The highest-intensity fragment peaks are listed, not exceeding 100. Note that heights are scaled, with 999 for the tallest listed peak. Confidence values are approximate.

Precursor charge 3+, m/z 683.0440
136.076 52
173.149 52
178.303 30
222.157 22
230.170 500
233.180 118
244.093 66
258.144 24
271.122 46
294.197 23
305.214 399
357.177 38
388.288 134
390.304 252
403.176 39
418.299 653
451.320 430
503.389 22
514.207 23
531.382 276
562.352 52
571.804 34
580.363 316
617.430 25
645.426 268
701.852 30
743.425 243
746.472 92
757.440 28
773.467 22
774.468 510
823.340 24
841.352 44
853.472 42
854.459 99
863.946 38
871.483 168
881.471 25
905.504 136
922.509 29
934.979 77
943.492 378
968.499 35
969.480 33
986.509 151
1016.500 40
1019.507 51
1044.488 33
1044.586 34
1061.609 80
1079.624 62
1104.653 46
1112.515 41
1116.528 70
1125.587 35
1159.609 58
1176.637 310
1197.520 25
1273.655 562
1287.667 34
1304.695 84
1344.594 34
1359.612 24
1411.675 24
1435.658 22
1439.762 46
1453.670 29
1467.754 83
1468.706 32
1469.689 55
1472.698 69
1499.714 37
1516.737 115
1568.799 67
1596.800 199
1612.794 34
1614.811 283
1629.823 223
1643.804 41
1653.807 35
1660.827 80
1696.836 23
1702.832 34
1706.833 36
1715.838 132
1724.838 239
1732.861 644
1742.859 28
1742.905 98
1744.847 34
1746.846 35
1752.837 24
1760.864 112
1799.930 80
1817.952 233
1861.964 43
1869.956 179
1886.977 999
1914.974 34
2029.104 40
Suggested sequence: (tmtpro)-ILNEMRDQYEK(tmtpro) - confident, 99%
Chemical formula: C77[13C]14H149N19[15N]4O27S | Precursor error: +1.8 ppm | Matched intensity: 53% | Bond coverage: 10 of 10 | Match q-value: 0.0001 | Residues the ladder does not order: none
What each peak is: 418.299 -> b1, 1273.655 -> y7, 774.468 -> b4, 451.320 -> y1, 305.214 -> tag ion, 580.363 -> y2, 1176.637 -> b7, 531.382 -> b2, 645.426 -> b3, 390.304 -> a1, 743.425 -> y3, 1629.823 -> y10, 1596.800 -> b10, 871.483 -> y4, 986.509 -> y5, 905.504 -> b5, 1516.737 -> y9, 854.459 -> y4-NH3, 746.472 -> a4, 1304.695 -> b8, 1467.754 -> b9, 1061.609 -> b6, 1568.799 -> a10, 244.093 -> internal NE, 1159.609 -> b7-NH3, 562.352 -> y2-H2O, 136.076 -> Y immonium, 1439.762 -> a9, 853.472 -> y4-H2O, 403.176 -> internal MRD, 357.177 -> internal LNE, 1499.714 -> y9-NH3, 968.499 -> y5-H2O, 1125.587 -> y6-NH3, 1044.586 -> b6-NH3, 571.804 -> y6^2, 1287.667 -> b8-NH3, 1612.794 -> y10-NH3, 969.480 -> y5-NH3, 701.852 -> y8^2, 757.440 -> b4-NH3, 617.430 -> a3, 503.389 -> a2

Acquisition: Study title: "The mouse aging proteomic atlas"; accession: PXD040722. Taxonomy: Mus musculus. Experimental condition: strain: C57BL/6J; genotype: wild type; mixed in run: ages 6, 15, 24 and 30 months. The enzyme used for digestion was trypsin. Data acquired on Orbitrap Fusion Lumos.